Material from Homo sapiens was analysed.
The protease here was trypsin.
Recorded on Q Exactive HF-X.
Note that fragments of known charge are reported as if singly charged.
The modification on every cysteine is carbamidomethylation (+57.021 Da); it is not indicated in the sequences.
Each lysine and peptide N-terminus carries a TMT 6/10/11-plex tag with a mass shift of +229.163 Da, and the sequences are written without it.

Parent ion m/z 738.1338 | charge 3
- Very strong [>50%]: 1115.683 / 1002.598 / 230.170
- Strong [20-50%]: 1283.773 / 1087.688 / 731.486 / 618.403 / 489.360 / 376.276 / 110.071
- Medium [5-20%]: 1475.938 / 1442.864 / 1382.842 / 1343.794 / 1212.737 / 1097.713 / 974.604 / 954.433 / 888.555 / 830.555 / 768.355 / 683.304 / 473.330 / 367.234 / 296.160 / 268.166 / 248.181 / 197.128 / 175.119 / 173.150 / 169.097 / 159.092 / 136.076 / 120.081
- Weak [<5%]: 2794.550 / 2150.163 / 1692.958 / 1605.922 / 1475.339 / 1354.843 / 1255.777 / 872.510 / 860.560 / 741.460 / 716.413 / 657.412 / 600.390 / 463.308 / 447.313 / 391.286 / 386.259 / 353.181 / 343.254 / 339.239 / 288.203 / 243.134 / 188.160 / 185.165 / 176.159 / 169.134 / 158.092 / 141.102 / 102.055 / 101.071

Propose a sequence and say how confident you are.
TKAENIPAVVIEIK - secure, 99%

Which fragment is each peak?
376.276 → y1 +K
489.360 → y2 +I
618.403 → y3 +E
731.486 → y4 +I
830.555 → y5 +V
1097.713 → y8 +PAV
888.555 → b4
1002.598 → b5 +N
1115.683 → b6 +I
1212.737 → b7 +P
1283.773 → b8 +A
1382.842 → b9 +V
741.460 → b10++ +V
600.390 → y3-H2O
860.560 → a4
974.604 → a5
1087.688 → a6
1255.777 → a8
1354.843 → a9
141.102 → internal PA-CO
169.097 → internal PA
243.134 → internal IE
268.166 → internal PAV
367.234 → internal PAVV
102.055 → Imm-E
230.170 → whole tag

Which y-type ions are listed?
y1, y2, y3, y4, y5 and y8.

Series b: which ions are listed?
b4, b5, b6, b7, b8, b9 and b10.